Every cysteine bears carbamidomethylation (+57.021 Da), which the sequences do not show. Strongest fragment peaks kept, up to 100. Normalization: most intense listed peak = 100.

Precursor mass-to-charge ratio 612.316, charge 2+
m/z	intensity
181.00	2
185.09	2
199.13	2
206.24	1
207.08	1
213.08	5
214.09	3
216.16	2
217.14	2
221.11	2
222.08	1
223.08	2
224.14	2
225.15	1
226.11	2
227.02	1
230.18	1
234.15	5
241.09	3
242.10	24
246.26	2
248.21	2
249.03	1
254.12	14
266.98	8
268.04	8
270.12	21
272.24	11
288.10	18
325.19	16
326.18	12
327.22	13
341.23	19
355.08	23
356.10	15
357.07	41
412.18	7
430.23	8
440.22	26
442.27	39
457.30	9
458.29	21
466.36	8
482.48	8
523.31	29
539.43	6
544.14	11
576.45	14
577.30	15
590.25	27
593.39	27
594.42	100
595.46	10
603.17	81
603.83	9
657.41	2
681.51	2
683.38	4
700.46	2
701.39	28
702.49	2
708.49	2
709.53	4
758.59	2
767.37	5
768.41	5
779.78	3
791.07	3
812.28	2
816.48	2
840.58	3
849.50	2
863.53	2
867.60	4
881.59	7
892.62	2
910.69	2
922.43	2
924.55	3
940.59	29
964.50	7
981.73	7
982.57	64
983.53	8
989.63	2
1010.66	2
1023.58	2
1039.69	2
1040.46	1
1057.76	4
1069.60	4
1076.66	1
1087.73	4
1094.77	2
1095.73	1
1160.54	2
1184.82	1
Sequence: GALDTSGVDGR(+10.01)R(+10.01)
Confidence: 0.95
Alternatives: nothing close
PTMs: a heavy SILAC label on R11 and a heavy SILAC label on R12
Formula: C35[13C]12H82N10[15N]8O19
Calculated monoisotopic mass: 1222.6169 Da
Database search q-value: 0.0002
From protein: Small ribosomal subunit protein uS12 (rpsL, A6QEJ7)
Observed mass: 1222.617 Da
Residues the ladder does not order: G1-L3, S6-V8, D9-R11
Annotated peaks:
mz,ion
185.09,y1
224.14,b3-H2O
242.10,b3
357.07,b4
430.23,a5
440.22,b5-H2O
458.29,b5
523.31,y4
603.17,precursor-H2O²⁺
683.38,b8-H2O
701.39,b8
702.49,b8 iso1
867.60,y8
964.50,y9-H2O
982.57,y9
983.53,y9 iso1

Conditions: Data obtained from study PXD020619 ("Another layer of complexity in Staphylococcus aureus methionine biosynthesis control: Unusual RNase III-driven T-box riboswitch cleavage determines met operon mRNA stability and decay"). The sample was prepared from Staphylococcus aureus subsp. aureus str. Newman. The sample: strain: Newman; material: cells; medium: chemically defined medium without methionine; treatment: methionine addition after methionine deprivation; dose: 10 mM methionine. Cleavage enzyme: trypsin. Low-resolution MS/MS; allow 0.5 m/z on fragment masses.